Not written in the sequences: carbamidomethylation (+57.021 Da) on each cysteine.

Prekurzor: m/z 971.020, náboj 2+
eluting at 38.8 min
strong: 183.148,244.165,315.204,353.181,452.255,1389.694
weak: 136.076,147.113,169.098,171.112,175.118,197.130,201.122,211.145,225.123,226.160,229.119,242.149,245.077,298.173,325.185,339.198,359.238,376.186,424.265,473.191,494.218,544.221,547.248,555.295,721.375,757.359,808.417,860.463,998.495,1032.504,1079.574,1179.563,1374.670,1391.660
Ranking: {"QLQVVPPFGDMQIELAR": "high, 90%"}
Calculated mass: 1940.0190 Da; Backbone bonds with an ion: 6 of 16; Protein: Cyfip2 protein (Cyfip2, Q6PGK0); Position in protein: 301-317; Species: Mus musculus
Fragment assignments: [(175.118, "y1"), (225.123, "b2-NH3"), (242.149, "b2"), (353.181, "b3-NH3"), (359.238, "y3"), (452.255, "b4-NH3"), (860.463, "y7"), (1032.504, "y9"), (1179.563, "y10")]

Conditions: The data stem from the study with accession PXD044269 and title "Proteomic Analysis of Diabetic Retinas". Organism(s): Mus musculus. Experimental condition: strain: C57BL/6J; material: retina; extract: global proteome (no glycan enrichment). Proteolysis: trypsin. MS2 spectra: HCD, acquired on LTQ Orbitrap Velos.